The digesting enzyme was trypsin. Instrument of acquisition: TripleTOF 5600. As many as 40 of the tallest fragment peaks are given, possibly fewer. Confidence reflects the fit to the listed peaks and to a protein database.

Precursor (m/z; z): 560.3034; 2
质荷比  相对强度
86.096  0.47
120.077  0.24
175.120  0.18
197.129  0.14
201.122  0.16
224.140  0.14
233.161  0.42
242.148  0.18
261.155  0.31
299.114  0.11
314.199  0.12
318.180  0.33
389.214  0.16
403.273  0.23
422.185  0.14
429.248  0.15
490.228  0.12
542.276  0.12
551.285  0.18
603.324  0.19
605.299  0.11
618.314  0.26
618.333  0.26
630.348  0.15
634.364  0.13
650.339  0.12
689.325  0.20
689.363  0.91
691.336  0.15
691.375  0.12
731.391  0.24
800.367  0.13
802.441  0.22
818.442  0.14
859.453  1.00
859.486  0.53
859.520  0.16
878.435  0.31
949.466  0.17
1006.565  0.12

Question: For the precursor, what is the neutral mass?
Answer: 1118.592 Da, from (m/z − 1.00728) × 2.

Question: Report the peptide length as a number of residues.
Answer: A total of 11 residues.

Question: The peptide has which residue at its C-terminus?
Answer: R = arginine.

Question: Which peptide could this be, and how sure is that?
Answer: LFGLASAAVDR, 0.99

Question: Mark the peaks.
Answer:
ion	m/z
y(1)	175.120
y(3)	389.214
y(6)	618.314
y(7)	689.363
y(8)	802.441
y(9)	859.453
b(2)	261.155
b(3)	318.180
a(2)	233.161
internal GLA	242.148
imm L/I	86.096

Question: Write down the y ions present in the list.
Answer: y1, y3, y6, y7, y8 and y9.

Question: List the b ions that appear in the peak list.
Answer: b2 and b3.

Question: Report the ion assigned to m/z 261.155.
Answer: Peak at m/z 261.155, assigned b(2): the first 2 residues (LF), charge 1+.